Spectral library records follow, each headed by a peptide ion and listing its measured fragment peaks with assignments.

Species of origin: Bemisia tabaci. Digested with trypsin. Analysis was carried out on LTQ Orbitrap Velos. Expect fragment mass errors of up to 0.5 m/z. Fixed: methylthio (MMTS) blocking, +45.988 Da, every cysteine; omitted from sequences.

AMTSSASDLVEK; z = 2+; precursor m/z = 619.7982
203.08 = 1.8
258.26 = 1.2
276.30 = 1.3
304.39 = 2.6
310.47 = 1.3
373.41 = 1.2
375.47 = 1.7
460.21 = 2.0 "b5-H2O"
478.28 = 2.3 "b5"
488.34 = 3.1 "y4"
500.76 = 3.8
501.46 = 1.4
509.71 = 5.2
513.27 = 2.1
518.78 = 9.5 "y10++"
531.20 = 2.6 "b6-H2O"
542.93 = 1.3
549.18 = 3.8 "b6"
561.45 = 1.5
570.60 = 1.0
573.28 = 1.5
575.56 = 1.5
584.41 = 2.4 "y11++"
588.93 = 3.4
589.97 = 1.0
592.98 = 3.6
595.48 = 1.9
596.56 = 2.1
600.16 = 1.9
601.70 = 13.0
602.33 = 11.7
603.31 = 3.7
604.35 = 1.7
606.62 = 1.9
607.57 = 1.5
608.40 = 1.9
610.85 = 100.0 "precursor-H2O++"
611.81 = 1.3
612.94 = 1.2
644.33 = 1.5
664.98 = 2.1
690.30 = 9.5 "y6"
691.41 = 2.1 "y6 iso1"
741.01 = 1.3
761.39 = 9.0 "y7"
762.35 = 2.6 "y7 iso1"
772.41 = 1.3
786.20 = 1.1
823.03 = 4.2
841.51 = 1.2
846.45 = 1.1
848.37 = 6.7 "y8"
849.40 = 2.1 "y8 iso1"
864.39 = 1.5
935.33 = 7.9
936.45 = 3.1
945.42 = 1.1
963.33 = 3.0 "b10"
964.27 = 1.1 "b10 iso1"
1036.34 = 13.0 "y10"
1037.31 = 4.9 "y10 iso1"
1092.34 = 2.1 "b11"
Confidence in the match: firm, 99%

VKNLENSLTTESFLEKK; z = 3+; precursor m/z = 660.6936
228.26 = 2.8
257.31 = 4.2
275.46 = 2.5
285.39 = 8.4
294.52 = 3.8
324.43 = 2.2
458.45 = 8.1
459.41 = 2.6
491.23 = 2.7
514.34 = 2.7
517.31 = 2.3 "y4"
535.50 = 3.0
541.90 = 4.8
544.40 = 2.6
545.34 = 3.3
552.50 = 3.5
579.90 = 2.8
580.82 = 2.7
600.29 = 4.4
612.11 = 2.6
615.48 = 2.2
616.43 = 3.9
617.44 = 7.8
622.16 = 3.3
624.19 = 2.3
626.01 = 5.4
627.89 = 21.4 "y16+++"
629.16 = 4.0
631.45 = 3.5
633.52 = 2.4
634.50 = 2.7
637.54 = 5.1
638.71 = 2.9
639.45 = 2.9
641.36 = 3.3
642.62 = 8.4
643.46 = 11.3
644.46 = 2.5
646.45 = 2.9
648.78 = 13.6
649.48 = 7.2
651.67 = 38.5
652.35 = 15.1
699.01 = 6.1
712.37 = 3.1
713.44 = 2.8
721.42 = 5.2
729.43 = 2.2
741.47 = 2.7
751.42 = 5.6 "y6"
752.37 = 2.7 "y6 iso1"
754.59 = 4.8
763.57 = 10.2 "y13++"
764.39 = 2.2
767.44 = 2.7
785.37 = 5.0 "b7"
786.51 = 2.4 "b7 iso1"
805.80 = 3.8
806.56 = 2.9
820.15 = 15.8 "y14++"
844.60 = 2.3
850.28 = 5.5
853.53 = 2.8
859.16 = 2.3
861.14 = 2.6
868.20 = 9.7 "y15-H2O++"
869.12 = 6.2
870.21 = 15.7
871.01 = 4.3
875.37 = 3.1
877.10 = 100.0 "y15++"
877.93 = 21.9
880.44 = 6.5
892.45 = 3.0
898.51 = 5.3 "b8"
899.37 = 2.3 "b8 iso1"
917.66 = 4.1
946.53 = 3.4
948.37 = 2.3
949.40 = 5.3
950.40 = 2.3
981.43 = 5.1
982.41 = 2.8
999.41 = 2.4
1004.34 = 2.3
1005.35 = 2.6
1027.36 = 8.3
1028.38 = 4.2
1036.38 = 27.7
1037.38 = 13.7
1077.29 = 4.3
1078.26 = 2.8
1082.43 = 4.7
1083.43 = 3.0
1104.48 = 2.8
1173.41 = 2.3
1174.40 = 3.9
1175.38 = 2.5
1183.47 = 6.9
1184.42 = 4.8
Confidence in the match: firm, 99%

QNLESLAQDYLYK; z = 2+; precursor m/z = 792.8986
272.21 = 4.2
339.39 = 3.5
419.41 = 7.4
423.51 = 3.4
468.39 = 4.8
469.48 = 3.6
485.37 = 3.9
508.29 = 4.2
533.20 = 16.0
537.23 = 3.0
555.24 = 3.7 "b5-NH3"
586.33 = 6.9 "y4"
587.39 = 3.7
644.23 = 4.8
650.32 = 6.1
651.35 = 3.1
662.36 = 6.6
663.35 = 6.3
664.38 = 3.0
668.36 = 4.0
685.31 = 3.8 "b6"
692.85 = 4.8
694.44 = 5.4
696.35 = 42.9
697.32 = 12.7
700.29 = 3.2
701.41 = 10.4 "y5"
720.46 = 3.2
721.48 = 2.7
727.10 = 2.8
728.00 = 3.1
731.43 = 5.7
739.31 = 7.0 "b7-NH3"
740.33 = 2.7 "b7-NH3 iso1"
743.42 = 2.5
745.45 = 2.9
749.46 = 2.6
756.41 = 4.2 "b7"
757.40 = 8.9
758.38 = 4.7
767.41 = 3.7
771.57 = 3.2
774.55 = 11.9
775.47 = 26.5
776.34 = 14.0
777.29 = 5.5
780.55 = 5.8
781.70 = 3.8
784.01 = 100.0 "precursor-H2O++"
784.95 = 4.0
809.36 = 29.6
810.34 = 10.4
829.25 = 15.8 "y6"
830.40 = 3.2 "y6 iso1"
838.86 = 2.6
843.38 = 2.5
870.42 = 10.2
871.47 = 6.4
876.16 = 2.9
884.45 = 2.7 "b8"
888.40 = 16.0
889.39 = 9.3
890.55 = 4.1
891.53 = 5.1
892.46 = 2.6
899.53 = 2.5
900.37 = 28.5 "y7"
901.35 = 9.5 "y7 iso1"
904.24 = 2.5
907.02 = 3.3
922.38 = 26.0
923.42 = 8.6
981.19 = 4.4
982.35 = 3.0
993.31 = 6.7
994.51 = 7.7
1013.34 = 6.7 "y8"
1014.16 = 3.4 "y8 iso1"
1034.59 = 2.5
1051.39 = 6.9
1052.44 = 7.1
1063.67 = 6.2
1064.46 = 2.5
1082.21 = 2.8
1091.31 = 2.7
1100.40 = 18.8 "y9"
1101.41 = 8.8 "y9 iso1"
1106.42 = 3.1
1107.41 = 3.3
1108.43 = 11.6
1109.37 = 3.3
1165.34 = 2.5
1166.51 = 3.5
1229.39 = 10.1 "y10"
1230.47 = 3.3 "y10 iso1"
1295.35 = 3.0
1312.40 = 8.6
1313.37 = 6.5
1314.42 = 2.7
1342.53 = 5.1 "y11"
Confidence in the match: firm, 99%